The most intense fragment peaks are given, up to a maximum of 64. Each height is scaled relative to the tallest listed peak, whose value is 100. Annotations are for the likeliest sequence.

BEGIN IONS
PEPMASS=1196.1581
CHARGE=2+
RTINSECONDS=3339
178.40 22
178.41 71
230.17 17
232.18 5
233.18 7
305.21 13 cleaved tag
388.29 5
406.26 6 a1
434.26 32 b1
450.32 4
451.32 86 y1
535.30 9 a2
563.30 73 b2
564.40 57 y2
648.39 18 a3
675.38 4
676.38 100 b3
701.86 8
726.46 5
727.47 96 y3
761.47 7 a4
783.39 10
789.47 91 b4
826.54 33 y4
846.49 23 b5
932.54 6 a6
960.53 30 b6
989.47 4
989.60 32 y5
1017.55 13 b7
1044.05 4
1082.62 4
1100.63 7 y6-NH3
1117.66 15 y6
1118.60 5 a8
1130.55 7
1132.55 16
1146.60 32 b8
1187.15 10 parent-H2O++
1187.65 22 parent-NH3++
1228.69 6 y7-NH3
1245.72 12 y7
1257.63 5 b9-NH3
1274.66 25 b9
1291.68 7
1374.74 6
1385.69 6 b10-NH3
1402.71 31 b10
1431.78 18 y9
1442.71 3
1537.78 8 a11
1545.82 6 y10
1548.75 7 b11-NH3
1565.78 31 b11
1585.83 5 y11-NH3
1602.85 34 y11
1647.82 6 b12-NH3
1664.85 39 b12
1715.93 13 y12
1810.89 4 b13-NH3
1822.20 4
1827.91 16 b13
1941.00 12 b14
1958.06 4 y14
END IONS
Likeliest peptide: (tmtpro)-EEIIGNGEQQYVYLK(tmtpro), probability 0.99
Modifications: a TMTpro tag on the N-terminus and a TMTpro tag on K15 | Chemical formula: C96[13C]14H173N21[15N]4O33 | Theoretical neutral mass: 2390.2979 Da | Mass error: +1.6 ppm | Backbone bonds with an ion: 14 of 14 | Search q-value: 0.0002 | Source protein: Endoribonuclease LACTB2 (LACTB2, Q53H82) | Location: 111-125 | Taxon: Homo sapiens | Precursor neutral mass: 2390.302 Da | Order not shown by the fragments: none

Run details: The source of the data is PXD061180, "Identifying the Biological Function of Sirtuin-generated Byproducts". The sample was taken from Homo sapiens. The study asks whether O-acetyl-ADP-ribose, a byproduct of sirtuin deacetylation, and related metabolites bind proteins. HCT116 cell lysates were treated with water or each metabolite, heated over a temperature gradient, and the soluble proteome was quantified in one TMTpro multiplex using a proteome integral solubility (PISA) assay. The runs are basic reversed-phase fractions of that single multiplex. Recorded for this sample: strain: HCT116; material: cell lysate; extract: soluble fraction after 48-58 °C heat gradient; multiplexed treatments: water control, O-acetyl-ADP-ribose, ADP-ribose, nicotinamide, NAD, AMP (1 mM each). Digestion was done with trypsin. Instrument: Orbitrap Fusion Lumos, HCD.